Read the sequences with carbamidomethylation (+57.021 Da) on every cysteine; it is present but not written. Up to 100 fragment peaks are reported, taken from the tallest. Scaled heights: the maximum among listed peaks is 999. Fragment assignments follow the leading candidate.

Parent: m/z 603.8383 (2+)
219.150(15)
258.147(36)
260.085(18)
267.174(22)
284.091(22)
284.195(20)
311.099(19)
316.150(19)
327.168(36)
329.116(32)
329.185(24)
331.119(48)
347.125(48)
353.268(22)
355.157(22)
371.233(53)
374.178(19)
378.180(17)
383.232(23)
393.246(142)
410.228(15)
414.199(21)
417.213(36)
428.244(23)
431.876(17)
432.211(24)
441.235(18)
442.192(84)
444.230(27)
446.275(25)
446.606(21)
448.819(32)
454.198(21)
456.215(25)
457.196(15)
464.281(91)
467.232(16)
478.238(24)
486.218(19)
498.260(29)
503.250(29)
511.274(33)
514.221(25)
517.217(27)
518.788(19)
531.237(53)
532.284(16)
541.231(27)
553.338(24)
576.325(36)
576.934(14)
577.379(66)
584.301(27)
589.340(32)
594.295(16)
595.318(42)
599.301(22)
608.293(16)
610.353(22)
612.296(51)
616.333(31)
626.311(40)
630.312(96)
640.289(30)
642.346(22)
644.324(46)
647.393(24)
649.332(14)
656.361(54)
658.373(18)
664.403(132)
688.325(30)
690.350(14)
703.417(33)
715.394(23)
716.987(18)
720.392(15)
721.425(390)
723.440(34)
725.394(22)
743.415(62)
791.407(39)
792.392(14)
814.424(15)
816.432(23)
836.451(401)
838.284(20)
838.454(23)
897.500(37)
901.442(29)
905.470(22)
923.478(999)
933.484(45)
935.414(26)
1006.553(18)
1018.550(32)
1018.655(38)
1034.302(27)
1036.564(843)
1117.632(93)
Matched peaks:
| m/z | ion |
|---|---|
| 393.246 | y3 +VFK |
| 464.281 | y4 +A |
| 577.379 | y5 +L |
| 664.403 | y6 +S |
| 721.425 | y7 +G |
| 836.451 | y8 +D |
| 923.478 | y9 +S |
| 1036.564 | y10 +L |
| 518.788 | y10(2+) |
| 284.195 | b3 +AVL |
| 371.233 | b4 +S |
| 630.312 | b7 +DGS |
| 814.424 | b9 +LA |
| 446.275 | y4-H2O |
| 703.417 | y7-H2O |
| 905.470 | y9-H2O |
| 1018.550 | y10-H2O |
| 1117.632 | y11-H2O |
| 612.296 | b7-H2O |
| 725.394 | b8-H2O |
| 595.318 | precursor-NH3(2+) |
| 258.147 | internal GSL |
| 316.150 | internal LSD |
First choice: AVLSDGSLAVFK
Probability: 0.99
Next best: none in contention
Modified residues: none
Precursor mass error: -2.9 ppm
Matched intensity: 64%
Cleavages seen: 8 of 11
Neutral mass: 1205.662 Da
Order not fixed by the main ion series: A1-V2, V10-K12

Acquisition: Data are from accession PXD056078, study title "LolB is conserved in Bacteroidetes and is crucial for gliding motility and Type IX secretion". This one is from Flavobacterium johnsoniae. Digestion of the proteins employed trypsin. Recorded on timsTOF Pro.